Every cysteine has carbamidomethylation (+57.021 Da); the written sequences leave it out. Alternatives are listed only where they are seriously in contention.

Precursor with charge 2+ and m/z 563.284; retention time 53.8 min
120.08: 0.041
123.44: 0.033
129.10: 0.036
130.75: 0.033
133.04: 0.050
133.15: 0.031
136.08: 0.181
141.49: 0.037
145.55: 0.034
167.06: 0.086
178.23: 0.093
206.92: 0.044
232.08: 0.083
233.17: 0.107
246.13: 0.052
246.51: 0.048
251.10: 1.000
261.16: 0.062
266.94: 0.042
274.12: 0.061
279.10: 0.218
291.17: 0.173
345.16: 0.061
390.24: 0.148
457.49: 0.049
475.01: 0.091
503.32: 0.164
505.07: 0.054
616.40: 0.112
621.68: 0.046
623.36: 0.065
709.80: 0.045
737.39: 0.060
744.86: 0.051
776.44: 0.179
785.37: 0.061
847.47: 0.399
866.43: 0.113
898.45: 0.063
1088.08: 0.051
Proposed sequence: DYACILVGSK
Posterior probability: 0.99
Modifications: only the fixed ones | Formula: C49H80N12O16S | Protein match: Dynein heavy chain, putative (PBANKA_0416100, A0A509AED0) | Location: 2069-2078 | Organism: Plasmodium berghei | Measured neutral mass: 1124.553 Da
Annotated peaks:
ion	m/z
y3	291.17
y4	390.24
y5	503.32
y6	616.40
y7	776.44
y8	847.47
b2	279.10
y1-H2O	129.10
a2	251.10
int. AC	232.08
int. CI-CO	246.13
int. CI	274.12
int. ACI	345.16
C(cam) immonium	133.04
Y immonium	136.08

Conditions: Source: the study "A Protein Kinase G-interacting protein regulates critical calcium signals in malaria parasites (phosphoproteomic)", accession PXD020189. Origin (species): Plasmodium berghei ANKA. Conditions of this sample: strain: ANKA. The proteins were cleaved with trypsin. Tandem mass spectra were obtained on Orbitrap Fusion Lumos.